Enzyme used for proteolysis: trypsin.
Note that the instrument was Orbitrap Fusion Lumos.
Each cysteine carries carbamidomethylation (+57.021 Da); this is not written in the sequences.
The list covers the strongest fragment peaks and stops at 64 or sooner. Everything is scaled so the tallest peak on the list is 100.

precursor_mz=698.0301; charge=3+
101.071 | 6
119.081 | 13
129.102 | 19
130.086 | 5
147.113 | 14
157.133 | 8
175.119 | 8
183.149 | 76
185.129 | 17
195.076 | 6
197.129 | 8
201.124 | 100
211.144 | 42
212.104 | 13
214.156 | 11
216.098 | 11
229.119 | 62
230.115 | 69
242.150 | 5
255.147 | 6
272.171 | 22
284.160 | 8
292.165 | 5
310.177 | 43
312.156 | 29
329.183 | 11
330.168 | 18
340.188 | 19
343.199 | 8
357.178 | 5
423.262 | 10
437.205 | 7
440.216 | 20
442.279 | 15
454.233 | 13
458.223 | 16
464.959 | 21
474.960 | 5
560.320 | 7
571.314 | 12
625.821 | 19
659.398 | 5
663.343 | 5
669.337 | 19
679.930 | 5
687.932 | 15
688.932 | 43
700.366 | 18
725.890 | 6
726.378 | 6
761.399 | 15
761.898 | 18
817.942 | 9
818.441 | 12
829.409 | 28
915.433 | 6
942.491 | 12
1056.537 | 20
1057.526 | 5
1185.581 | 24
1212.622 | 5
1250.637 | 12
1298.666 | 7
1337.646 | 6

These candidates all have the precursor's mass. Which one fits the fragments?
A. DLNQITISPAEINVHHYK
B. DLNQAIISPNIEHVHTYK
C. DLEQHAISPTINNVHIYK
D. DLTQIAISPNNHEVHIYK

Which one? D, DLTQIAISPNNHEVHIYK.

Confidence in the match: near certain
Ions assigned: y1 = 147.113, y2 = 310.177, y3 = 423.262, y4 = 560.320, y5 = 659.398, y10 = 1250.637, y10²⁺ = 625.821, y11 = 1337.646, y11²⁺ = 669.337, y12²⁺ = 725.890, y13²⁺ = 761.399, y14²⁺ = 817.942, b2 = 229.119, b3 = 330.168, b4 = 458.223, b5 = 571.314, y1-H2O = 129.102, y1-NH3 = 130.086, y2-H2O = 292.165, b3-H2O = 312.156, b4-H2O = 440.216, a2 = 201.124, internal LTQ = 343.199, immonium Q = 101.071, y13²⁺ isotope = 761.898, y14²⁺ isotope = 818.441